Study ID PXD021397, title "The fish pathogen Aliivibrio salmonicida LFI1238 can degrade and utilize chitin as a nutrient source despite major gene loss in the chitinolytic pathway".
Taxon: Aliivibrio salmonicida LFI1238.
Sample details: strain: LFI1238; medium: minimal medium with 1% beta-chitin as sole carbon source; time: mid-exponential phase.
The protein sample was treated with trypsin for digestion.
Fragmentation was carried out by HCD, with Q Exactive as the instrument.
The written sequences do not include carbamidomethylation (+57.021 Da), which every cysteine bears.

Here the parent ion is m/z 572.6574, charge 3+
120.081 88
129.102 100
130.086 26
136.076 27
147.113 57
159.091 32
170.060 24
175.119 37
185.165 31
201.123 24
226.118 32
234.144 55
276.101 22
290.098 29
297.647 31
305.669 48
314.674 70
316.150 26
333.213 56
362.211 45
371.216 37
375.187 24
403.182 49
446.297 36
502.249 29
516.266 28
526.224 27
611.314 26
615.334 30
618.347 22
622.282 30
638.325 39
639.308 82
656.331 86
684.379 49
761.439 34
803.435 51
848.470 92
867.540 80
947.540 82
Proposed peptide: QGKDNIIVSSDIIVSK (confidence 0.99)
Elemental formula: C74H130N20O26; Calculated monoisotopic mass: 1714.9465 Da; Mass error: +2.2 ppm; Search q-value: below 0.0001; Source protein: UPF0319 protein VSAL_I2129 (VSAL_I2129, B6EI75); Protein positions: 73-88; Neutral mass: 1714.950 Da
Matched peaks:
y1 +K 147.113
y2 +S 234.144
y3 +V 333.213
y4 +I 446.297
y7 +SDI 761.439
y8 +S 848.470
y9 +V 947.540
b6 656.331
y1-H2O 129.102
y1-NH3 130.086
b5-NH3 526.224
b6-H2O 638.325
b6-NH3 639.308
int SSD 290.098
int SDI 316.150
int SSDI 403.182